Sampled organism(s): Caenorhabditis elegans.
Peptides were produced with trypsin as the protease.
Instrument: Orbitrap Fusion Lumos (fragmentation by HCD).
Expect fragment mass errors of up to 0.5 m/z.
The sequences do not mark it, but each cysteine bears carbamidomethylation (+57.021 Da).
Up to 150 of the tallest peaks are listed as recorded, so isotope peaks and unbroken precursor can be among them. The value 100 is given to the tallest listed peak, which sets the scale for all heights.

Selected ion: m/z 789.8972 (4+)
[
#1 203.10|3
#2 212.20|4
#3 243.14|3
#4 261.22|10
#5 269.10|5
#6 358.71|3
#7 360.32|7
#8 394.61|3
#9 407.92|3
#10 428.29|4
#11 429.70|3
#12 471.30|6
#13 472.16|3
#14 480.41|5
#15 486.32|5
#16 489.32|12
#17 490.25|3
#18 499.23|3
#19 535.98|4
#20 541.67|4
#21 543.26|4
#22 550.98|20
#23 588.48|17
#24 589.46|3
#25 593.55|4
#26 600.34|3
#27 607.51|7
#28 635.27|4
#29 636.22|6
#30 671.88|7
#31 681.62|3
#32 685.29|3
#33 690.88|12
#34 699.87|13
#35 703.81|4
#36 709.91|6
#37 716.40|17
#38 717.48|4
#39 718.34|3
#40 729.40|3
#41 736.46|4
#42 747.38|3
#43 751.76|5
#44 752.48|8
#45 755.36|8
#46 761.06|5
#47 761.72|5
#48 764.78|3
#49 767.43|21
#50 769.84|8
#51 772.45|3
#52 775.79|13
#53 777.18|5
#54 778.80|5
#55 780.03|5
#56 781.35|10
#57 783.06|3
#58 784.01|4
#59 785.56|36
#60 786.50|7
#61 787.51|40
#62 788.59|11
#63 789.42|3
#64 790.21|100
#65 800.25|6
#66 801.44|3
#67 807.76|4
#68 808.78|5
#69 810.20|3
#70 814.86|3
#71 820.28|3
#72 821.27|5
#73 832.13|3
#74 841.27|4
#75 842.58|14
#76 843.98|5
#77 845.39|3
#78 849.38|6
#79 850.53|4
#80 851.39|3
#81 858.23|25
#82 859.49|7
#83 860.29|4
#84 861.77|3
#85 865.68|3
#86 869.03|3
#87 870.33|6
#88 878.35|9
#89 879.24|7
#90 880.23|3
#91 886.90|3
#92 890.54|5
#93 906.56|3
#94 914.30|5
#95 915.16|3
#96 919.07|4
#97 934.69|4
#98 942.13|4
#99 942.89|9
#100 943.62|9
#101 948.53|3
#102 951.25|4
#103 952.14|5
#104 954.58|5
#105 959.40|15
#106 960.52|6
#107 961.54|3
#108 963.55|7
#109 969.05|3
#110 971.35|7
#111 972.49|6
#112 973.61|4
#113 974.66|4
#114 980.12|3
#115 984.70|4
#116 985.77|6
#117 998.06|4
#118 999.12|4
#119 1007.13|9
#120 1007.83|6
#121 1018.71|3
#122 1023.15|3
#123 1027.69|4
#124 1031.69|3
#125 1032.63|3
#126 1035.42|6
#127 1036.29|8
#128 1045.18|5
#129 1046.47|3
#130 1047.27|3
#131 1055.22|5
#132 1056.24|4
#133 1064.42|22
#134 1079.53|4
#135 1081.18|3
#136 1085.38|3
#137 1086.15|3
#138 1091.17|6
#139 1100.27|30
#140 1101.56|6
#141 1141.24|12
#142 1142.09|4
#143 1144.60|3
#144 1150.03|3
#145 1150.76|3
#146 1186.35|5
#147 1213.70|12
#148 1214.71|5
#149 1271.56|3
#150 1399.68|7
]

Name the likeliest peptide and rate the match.
SDLQRELEELGEKLDEQGGATAAQVEVNK - 99%

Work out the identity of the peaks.
203.10 = b2, 243.14 = y2-H2O, 261.22 = y2, 360.32 = y3, 429.70 = y8++, 486.32 = b8++, 489.32 = y4, 490.25 = y4 isotope, 550.98 = b9++, 588.48 = y5, 589.46 = y5 isotope, 600.34 = b5, 607.51 = b10++, 716.40 = y6, 717.48 = y6 isotope, 729.40 = b6, 767.43 = b21+++, 785.56 = precursor-H2O++++, 787.51 = y7, 788.59 = y7 isotope, 810.20 = y23+++, 821.27 = b14++, 842.58 = b7, 858.23 = y8, 959.40 = y9, 960.52 = y9 isotope, 1007.13 = b17++, 1064.42 = b19++, 1144.60 = y12, 1213.70 = b10, 1399.68 = b12

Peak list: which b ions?
b2, b5, b6, b7, b8, b9, b10, b12, b14, b17, b19 and b21.

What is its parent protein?
Myosin-4 (unc-54, P02566), residues 1146 to 1174.